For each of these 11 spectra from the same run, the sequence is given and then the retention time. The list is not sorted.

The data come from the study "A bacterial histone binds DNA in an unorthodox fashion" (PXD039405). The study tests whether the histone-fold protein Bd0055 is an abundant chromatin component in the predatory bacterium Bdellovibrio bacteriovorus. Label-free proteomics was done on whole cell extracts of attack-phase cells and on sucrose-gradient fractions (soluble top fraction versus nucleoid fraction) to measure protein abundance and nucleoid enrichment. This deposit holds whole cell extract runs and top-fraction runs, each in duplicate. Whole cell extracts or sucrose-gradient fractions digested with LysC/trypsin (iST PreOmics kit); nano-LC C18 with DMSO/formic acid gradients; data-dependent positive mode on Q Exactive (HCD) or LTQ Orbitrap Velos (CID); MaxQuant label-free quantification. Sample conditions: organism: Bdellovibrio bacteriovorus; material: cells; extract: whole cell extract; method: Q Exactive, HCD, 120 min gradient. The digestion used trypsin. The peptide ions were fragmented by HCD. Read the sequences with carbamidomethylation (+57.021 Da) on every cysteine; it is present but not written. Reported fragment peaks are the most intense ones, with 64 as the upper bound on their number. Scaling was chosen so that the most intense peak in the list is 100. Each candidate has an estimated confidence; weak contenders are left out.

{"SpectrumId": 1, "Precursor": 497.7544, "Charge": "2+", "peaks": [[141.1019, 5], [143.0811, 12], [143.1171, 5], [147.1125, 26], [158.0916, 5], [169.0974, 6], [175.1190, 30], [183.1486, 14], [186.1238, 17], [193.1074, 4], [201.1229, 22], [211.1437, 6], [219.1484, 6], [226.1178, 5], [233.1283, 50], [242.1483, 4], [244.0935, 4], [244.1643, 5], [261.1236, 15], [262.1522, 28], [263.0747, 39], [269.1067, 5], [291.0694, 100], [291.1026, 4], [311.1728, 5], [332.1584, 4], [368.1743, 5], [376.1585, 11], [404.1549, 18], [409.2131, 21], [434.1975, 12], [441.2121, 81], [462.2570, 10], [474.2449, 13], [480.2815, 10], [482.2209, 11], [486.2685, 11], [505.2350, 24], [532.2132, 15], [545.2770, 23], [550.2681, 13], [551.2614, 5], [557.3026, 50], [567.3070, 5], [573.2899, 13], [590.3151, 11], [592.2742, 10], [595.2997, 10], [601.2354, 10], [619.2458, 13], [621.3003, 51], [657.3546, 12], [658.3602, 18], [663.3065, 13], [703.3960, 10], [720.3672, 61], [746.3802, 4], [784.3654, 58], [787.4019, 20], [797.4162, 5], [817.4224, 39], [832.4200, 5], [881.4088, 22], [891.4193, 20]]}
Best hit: IPYAM(ox)IDR
Match probability: 0.99
Fragment assignments:
- y1, 175.12
- y4, 550.27
- y5, 621.30
- y6, 784.37
- y7, 881.41
- y7^2, 441.21
- b2, 211.14
- b5, 592.27
- y1-17, 158.09
- y4-64, 486.27
- y5-64, 557.30
- y6-64, 720.37
- y7-64, 817.42
- y7-64^2, 409.21
- a2, 183.15
- int(PYA), 332.16
tR = 68.9 min

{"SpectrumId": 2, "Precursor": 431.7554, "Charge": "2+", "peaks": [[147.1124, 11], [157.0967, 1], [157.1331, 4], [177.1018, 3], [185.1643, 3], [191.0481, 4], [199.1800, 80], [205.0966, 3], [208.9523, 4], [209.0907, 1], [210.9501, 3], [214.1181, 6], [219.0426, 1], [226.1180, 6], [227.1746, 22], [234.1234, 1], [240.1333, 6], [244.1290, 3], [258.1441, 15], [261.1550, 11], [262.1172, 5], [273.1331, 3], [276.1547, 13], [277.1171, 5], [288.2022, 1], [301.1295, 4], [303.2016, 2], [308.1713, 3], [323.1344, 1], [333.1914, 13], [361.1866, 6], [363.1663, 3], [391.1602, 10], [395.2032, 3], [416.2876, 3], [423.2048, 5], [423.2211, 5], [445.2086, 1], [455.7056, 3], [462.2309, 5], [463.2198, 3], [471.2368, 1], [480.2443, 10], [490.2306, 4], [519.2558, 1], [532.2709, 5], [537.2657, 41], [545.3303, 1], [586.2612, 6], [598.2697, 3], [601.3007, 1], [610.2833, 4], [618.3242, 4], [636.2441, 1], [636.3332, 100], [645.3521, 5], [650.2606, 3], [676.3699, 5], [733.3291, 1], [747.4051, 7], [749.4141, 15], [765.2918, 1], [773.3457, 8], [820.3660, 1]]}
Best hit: LIVGGFEK
Match probability: 0.99
Fragment assignments:
- y1, 147.11
- y2, 276.15
- y3, 423.22
- y4, 480.24
- y5, 537.27
- y6, 636.33
- y7, 749.41
- b2, 227.17
- y2-18, 258.14
- y4-18, 462.23
- y4-17, 463.22
- y5-18, 519.26
- y6-18, 618.32
- a2, 199.18
- int(VG), 157.10
- int(GF-28), 177.10
- int(GF), 205.10
- int(VGG), 214.12
- int(GGF), 262.12
- int(FE), 277.12
- int(VGGF), 361.19
- int(GGFE), 391.16
tR = 77.9 min

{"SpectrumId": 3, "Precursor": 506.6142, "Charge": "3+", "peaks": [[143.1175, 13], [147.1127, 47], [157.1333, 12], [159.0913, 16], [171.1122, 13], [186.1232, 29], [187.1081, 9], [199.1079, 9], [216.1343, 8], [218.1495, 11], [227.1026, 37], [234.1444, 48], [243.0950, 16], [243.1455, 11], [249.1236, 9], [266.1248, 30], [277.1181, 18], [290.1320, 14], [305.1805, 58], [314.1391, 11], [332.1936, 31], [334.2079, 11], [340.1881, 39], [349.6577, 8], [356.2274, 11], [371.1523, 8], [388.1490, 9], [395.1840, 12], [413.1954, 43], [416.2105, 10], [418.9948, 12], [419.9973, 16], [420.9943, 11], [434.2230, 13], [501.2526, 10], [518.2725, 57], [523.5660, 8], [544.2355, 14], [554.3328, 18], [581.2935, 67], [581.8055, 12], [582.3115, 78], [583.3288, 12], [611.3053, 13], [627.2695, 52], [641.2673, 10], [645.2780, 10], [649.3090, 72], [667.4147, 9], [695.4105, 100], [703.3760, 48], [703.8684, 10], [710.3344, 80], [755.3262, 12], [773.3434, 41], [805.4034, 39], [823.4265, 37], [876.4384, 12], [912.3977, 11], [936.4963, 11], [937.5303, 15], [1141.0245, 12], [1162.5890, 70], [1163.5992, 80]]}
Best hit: LGGKPELLEFEASK
Match probability: 0.99
Fragment assignments:
- y1, 147.11
- y2, 234.14
- y3, 305.18
- y4, 434.22
- y5, 581.29
- y6, 710.33
- y7, 823.43
- y8, 936.50
- y10, 1162.59
- y10^2, 581.81
- b2, 171.11
- b4, 356.23
- b7, 695.41
- b9, 937.53
- y2-18, 216.13
- y4-18, 416.21
- y7-18, 805.40
- a2, 143.12
- a7, 667.41
- int(GGK), 243.15
- int(PEL), 340.19
- int(PELLE), 582.31
- y10 isotope, 1163.60
tR = 86.2 min

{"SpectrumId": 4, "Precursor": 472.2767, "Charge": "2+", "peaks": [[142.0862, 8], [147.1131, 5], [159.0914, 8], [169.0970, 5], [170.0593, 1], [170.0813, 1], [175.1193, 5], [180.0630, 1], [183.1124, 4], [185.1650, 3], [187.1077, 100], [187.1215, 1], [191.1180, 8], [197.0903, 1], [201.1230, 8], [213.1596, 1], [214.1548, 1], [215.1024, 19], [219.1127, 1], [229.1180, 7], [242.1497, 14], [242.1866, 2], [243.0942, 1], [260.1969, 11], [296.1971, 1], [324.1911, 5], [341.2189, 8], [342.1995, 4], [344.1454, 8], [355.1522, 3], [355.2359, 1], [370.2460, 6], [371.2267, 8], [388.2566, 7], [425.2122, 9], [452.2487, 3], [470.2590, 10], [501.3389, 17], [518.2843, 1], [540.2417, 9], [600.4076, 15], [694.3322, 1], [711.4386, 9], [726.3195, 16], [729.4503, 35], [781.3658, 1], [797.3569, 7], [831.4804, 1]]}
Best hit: DVEVLQIK
Match probability: 0.99
Fragment assignments:
- y1, 147.11
- y2, 260.20
- y3, 388.26
- y4, 501.34
- y5, 600.41
- y6, 729.45
- b2, 215.10
- b3, 344.15
- y2-18, 242.19
- y3-18, 370.25
- y3-17, 371.23
- y6-18, 711.44
- b2-18, 197.09
- a2, 187.11
- int(VL-28), 185.17
- int(VE-28), 201.12
- int(VL), 213.16
- int(LQ-28), 214.15
- int(VE), 229.12
- int(LQ), 242.15
- int(EVL-18), 324.19
- int(VLQ), 341.22
- int(EVL), 342.20
- int(LQI), 355.24
- int(EVLQ), 470.26
tR = 94.3 min

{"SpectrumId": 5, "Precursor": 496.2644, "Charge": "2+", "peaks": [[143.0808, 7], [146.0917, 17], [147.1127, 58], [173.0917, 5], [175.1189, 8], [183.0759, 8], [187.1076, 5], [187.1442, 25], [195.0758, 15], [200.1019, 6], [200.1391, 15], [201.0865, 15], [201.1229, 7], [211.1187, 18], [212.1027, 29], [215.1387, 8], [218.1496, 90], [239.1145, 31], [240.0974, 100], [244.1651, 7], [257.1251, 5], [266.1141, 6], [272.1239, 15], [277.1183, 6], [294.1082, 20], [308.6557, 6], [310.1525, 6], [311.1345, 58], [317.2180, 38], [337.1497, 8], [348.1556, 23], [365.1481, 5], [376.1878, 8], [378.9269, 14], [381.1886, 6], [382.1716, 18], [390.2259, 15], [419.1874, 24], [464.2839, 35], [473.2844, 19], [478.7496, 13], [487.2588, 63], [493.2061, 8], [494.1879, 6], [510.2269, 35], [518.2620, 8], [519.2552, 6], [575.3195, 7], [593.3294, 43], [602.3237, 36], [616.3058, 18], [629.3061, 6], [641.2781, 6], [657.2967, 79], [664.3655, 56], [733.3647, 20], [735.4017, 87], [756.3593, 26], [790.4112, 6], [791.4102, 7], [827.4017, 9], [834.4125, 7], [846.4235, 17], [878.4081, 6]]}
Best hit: QQAAEFVAK
Match probability: 0.99
Fragment assignments:
- y1, 147.11
- y2, 218.15
- y3, 317.22
- y4, 464.28
- y5, 593.33
- y6, 664.37
- y7, 735.40
- b2, 257.13
- y2-18, 200.14
- y2-17, 201.12
- y5-18, 575.32
- b2-18, 239.11
- b2-17, 240.10
- b3-18, 310.15
- b3-17, 311.13
- b4-18, 381.19
- b4-17, 382.17
- b5-18, 510.23
- b6-18, 657.30
- b7-18, 756.36
- b8-18, 827.40
- parent-18^2, 487.26
- int(AA), 143.08
- int(AE-28), 173.09
- int(AE-18), 183.08
- int(QA), 200.10
- int(AE), 201.09
- int(AAE), 272.12
- int(EF), 277.12
- int(AEF), 348.16
- int(EFV), 376.19
tR = 49.9 min

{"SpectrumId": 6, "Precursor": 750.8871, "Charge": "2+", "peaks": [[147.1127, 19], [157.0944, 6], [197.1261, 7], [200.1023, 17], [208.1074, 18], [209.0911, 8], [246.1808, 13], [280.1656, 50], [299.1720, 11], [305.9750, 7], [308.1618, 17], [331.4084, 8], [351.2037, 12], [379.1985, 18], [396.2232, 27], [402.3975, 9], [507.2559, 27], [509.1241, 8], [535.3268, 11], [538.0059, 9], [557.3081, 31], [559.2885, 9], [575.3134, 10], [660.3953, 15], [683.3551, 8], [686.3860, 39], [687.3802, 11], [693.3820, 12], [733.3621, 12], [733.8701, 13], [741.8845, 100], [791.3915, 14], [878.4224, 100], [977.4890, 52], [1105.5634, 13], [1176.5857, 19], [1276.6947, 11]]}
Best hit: QPVAQVSSEQNSVK
Match probability: 0.99
Fragment assignments:
- y1, 147.11
- y2, 246.18
- y5, 575.31
- y7, 791.39
- y8, 878.42
- y9, 977.49
- y11, 1176.59
- b4, 396.22
- y5-18, 557.31
- b2-18, 208.11
- b2-17, 209.09
- b3-17, 308.16
- b4-17, 379.20
- b5-17, 507.26
- parent-18^2, 741.88
- int(AQ), 200.10
- int(VAQ), 299.17
tR = 48.0 min

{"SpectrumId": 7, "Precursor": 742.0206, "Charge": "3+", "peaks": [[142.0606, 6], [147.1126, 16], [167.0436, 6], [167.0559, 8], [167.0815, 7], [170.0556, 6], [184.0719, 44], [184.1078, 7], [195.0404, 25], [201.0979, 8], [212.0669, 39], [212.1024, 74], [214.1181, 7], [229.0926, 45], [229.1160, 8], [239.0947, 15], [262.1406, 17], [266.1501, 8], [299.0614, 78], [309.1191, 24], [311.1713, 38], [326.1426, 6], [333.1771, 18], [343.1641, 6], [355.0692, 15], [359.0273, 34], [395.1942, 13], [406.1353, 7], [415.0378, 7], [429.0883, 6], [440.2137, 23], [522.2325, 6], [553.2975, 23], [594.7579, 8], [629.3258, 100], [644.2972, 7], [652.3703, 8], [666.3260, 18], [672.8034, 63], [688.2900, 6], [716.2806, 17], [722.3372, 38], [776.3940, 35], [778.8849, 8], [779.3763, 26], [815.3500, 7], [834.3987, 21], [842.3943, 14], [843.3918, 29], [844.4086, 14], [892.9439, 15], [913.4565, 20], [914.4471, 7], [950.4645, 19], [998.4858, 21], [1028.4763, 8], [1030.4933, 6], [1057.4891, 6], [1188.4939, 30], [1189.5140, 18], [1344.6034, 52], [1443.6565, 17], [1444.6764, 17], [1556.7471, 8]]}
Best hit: NNPNVELVGVCDHFPAQADK
Match probability: 0.99
Fragment assignments:
- y1, 147.11
- y2, 262.14
- y3, 333.18
- y6, 629.33
- y7, 776.39
- y8, 913.46
- y9, 1028.48
- y10, 1188.49
- y10^2, 594.76
- y11^2, 644.30
- y12, 1344.60
- y12^2, 672.80
- y13, 1443.66
- y13^2, 722.34
- y14, 1556.75
- y14^2, 778.88
- y15^2, 843.39
- y16^2, 892.94
- y18^2, 998.49
- b2, 229.09
- b3, 326.14
- y15-18^2, 834.40
- b2-17, 212.07
- b3-17, 309.12
- b5-17, 522.23
- a2, 201.10
- int(NP-28), 184.11
- int(NP), 212.10
- int(NV), 214.12
- int(VE), 229.12
- int(PNV), 311.17
- int(NVE), 343.16
- int(PNVE), 440.21
- int(PNVEL), 553.30
- int(PNVELV), 652.37
tR = 92.3 min

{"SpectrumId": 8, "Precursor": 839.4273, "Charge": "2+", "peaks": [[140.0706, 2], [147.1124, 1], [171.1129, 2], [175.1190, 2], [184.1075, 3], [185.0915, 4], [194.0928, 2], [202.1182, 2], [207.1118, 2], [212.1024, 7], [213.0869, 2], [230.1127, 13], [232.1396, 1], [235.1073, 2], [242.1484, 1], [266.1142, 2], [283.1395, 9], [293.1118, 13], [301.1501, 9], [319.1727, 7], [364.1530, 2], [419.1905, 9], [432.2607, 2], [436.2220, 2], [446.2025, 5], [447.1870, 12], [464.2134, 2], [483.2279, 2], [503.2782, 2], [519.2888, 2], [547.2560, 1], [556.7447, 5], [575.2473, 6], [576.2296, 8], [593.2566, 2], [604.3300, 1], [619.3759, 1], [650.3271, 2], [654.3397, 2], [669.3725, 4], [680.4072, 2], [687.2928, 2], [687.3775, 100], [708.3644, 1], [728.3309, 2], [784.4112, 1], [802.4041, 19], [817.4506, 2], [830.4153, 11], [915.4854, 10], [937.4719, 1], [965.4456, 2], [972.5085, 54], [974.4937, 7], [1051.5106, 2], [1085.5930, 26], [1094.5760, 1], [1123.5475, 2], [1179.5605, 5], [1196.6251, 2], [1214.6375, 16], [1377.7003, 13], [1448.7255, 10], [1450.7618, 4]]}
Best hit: QTAYELGLDPASLSGR
Match probability: 0.99
Fragment assignments:
- y1, 175.12
- y2, 232.14
- y3, 319.17
- y4, 432.26
- y5, 519.29
- y7, 687.38
- y8, 802.40
- y9, 915.49
- y10, 972.51
- y11, 1085.59
- y12, 1214.64
- y13, 1377.70
- y14, 1448.73
- b2, 230.11
- b3, 301.15
- b4, 464.21
- b5, 593.26
- y7-18, 669.37
- y12-18, 1196.63
- b2-18, 212.10
- b2-17, 213.09
- b3-18, 283.14
- b4-18, 446.20
- b4-17, 447.19
- b5-18, 575.25
- b5-17, 576.23
- a2, 202.12
- a4, 436.22
- parent-18^2, 830.42
- int(LG), 171.11
- int(AY-28), 207.11
- int(AY), 235.11
- int(YE), 293.11
- int(AYE), 364.15
tR = 115.9 min

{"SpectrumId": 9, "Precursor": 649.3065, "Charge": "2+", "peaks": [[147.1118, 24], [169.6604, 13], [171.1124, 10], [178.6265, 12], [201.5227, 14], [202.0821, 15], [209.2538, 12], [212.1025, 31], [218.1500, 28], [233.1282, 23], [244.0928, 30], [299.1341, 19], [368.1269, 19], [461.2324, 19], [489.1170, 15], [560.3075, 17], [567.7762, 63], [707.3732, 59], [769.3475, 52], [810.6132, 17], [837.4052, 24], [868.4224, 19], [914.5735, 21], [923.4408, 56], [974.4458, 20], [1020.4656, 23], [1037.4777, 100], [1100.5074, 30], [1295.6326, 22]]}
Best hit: YPNSEFVNEAK
Match probability: 0.99
Fragment assignments:
- y1, 147.11
- y2, 218.15
- y4, 461.23
- y5, 560.31
- y6, 707.37
- y8, 923.44
- y9, 1037.48
- y10^2, 567.78
- y9-17, 1020.47
- a2, 233.13
- int(NS), 202.08
- int(PN), 212.10
- int(NE), 244.09
- int(PNS), 299.13
tR = 67.0 min

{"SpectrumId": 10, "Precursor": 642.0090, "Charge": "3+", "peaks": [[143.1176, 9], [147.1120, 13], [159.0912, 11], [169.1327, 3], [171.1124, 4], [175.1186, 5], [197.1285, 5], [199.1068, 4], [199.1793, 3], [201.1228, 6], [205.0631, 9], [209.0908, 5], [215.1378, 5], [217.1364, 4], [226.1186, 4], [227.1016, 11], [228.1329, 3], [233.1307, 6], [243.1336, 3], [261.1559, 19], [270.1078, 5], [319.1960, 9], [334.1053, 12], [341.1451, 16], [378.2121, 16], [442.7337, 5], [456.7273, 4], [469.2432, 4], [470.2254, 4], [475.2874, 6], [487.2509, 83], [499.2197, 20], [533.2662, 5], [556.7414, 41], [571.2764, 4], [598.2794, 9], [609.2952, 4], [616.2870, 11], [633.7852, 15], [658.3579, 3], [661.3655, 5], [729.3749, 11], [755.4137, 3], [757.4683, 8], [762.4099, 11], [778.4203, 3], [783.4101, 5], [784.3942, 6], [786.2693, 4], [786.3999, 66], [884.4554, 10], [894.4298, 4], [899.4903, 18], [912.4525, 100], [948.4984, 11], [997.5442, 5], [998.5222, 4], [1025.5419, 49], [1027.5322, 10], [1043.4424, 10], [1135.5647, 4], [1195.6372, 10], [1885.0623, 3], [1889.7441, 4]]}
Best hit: GGNIRDGIELLGLEPENK
Match probability: 0.99
Fragment assignments:
- y1, 147.11
- y2, 261.16
- y4, 487.25
- y5, 616.29
- y6, 729.37
- y7, 786.40
- y8, 899.49
- b8, 783.41
- b9, 912.45
- b9^2, 456.73
- b10, 1025.54
- b12, 1195.64
- y4-18, 469.24
- y4-17, 470.23
- y5-18, 598.28
- b9-18, 894.43
- a8, 755.41
- a9, 884.46
- a10, 997.54
- int(GI-28), 143.12
- int(GI), 171.11
- int(EP-28), 199.11
- int(EP-18), 209.09
- int(IE-28), 215.14
- int(EP), 227.10
- int(NI), 228.13
- int(IE), 243.13
- int(PEN), 341.15
tR = 111.2 min

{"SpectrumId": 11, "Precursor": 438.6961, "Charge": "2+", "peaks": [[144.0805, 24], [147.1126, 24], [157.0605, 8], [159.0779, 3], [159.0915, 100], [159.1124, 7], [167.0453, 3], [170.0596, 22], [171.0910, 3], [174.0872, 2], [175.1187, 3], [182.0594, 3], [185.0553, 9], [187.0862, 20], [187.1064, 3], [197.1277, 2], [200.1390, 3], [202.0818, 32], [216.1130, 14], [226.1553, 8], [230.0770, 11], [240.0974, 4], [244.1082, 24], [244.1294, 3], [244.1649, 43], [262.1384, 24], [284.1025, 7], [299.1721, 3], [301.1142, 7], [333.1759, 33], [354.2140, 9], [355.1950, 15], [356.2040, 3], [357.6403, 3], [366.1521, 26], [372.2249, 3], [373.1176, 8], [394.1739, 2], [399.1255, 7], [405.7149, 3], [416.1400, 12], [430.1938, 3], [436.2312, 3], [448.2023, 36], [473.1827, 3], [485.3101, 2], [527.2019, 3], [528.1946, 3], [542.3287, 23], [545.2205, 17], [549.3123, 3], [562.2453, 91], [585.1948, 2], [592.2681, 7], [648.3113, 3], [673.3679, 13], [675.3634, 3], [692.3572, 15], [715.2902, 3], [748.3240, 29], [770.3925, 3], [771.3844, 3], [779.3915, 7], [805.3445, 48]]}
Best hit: AGWNDADK
Match probability: 0.99
Fragment assignments:
- y1, 147.11
- y2, 262.14
- y3, 333.18
- y4, 448.20
- y5, 562.25
- y6, 748.32
- y7, 805.34
- y2-18, 244.13
- y4-18, 430.19
- y5-17, 545.22
- y6-17^2, 366.15
- y7-18^2, 394.17
- int(ND-28), 202.08
- int(GW-28), 216.11
- int(ND), 230.08
- int(GW), 244.11
- int(NDA), 301.11
- int(NDAD), 416.14
- immonium W, 159.09
tR = 43.4 min